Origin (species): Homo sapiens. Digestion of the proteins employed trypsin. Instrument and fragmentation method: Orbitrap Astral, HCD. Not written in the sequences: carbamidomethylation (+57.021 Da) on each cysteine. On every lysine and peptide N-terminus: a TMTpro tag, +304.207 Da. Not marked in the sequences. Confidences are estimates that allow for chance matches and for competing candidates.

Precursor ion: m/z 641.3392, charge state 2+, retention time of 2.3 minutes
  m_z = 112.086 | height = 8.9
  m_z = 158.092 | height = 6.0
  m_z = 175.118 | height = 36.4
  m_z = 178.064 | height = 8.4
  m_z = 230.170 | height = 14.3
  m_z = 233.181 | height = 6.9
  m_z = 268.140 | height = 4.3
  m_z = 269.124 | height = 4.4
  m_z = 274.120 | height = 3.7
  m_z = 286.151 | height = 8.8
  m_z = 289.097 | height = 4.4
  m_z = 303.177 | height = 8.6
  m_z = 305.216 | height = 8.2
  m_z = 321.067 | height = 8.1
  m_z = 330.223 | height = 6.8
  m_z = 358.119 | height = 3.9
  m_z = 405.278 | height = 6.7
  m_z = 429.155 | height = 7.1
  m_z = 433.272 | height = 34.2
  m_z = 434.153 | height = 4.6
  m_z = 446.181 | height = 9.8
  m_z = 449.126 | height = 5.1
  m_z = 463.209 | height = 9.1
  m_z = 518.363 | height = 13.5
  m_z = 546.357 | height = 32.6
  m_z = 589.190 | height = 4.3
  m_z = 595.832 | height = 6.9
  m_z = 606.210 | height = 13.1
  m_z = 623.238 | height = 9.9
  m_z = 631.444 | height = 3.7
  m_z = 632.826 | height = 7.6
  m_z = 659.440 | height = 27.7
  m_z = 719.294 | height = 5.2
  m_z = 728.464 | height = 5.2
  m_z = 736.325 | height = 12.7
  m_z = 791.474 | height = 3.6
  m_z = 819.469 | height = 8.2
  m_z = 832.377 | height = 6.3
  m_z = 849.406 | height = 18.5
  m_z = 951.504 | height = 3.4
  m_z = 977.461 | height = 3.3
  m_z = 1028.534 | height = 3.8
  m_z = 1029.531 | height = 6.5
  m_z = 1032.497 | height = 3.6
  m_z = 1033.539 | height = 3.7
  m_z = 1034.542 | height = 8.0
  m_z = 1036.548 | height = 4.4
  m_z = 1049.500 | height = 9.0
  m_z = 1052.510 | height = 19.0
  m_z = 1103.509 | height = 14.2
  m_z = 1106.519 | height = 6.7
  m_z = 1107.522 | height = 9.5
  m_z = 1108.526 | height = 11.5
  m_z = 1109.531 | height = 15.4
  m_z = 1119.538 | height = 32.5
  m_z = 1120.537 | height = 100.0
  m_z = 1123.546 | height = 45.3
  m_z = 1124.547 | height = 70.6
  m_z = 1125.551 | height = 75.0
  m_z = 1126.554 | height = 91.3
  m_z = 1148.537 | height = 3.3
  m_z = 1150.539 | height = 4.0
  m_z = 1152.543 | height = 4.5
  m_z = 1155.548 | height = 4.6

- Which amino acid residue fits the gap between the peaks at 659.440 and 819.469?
  gap=160.029; residue=cysteine (C) with carbamidomethylation; residue mass=160.031

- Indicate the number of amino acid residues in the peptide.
  The peptide has 7 residues.

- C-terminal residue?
  Arginine (R)

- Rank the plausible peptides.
  1. QILCCQR | high, 99%

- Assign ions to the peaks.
  175.118 → y1
303.177 → y2
463.209 → y3
623.238 → y4
736.325 → y5
849.406 → y6
433.272 → b1
546.357 → b2
659.440 → b3
819.469 → b4
158.092 → y1-NH3
286.151 → y2-NH3
446.181 → y3-NH3
606.210 → y4-NH3
719.294 → y5-NH3
832.377 → y6-NH3
405.278 → a1
518.363 → a2
631.444 → a3
791.474 → a4
632.826 → parent-NH3++
434.153 → internal LCC
449.126 → internal CCQ
112.086 → imm. R-NH3
305.216 → intact tag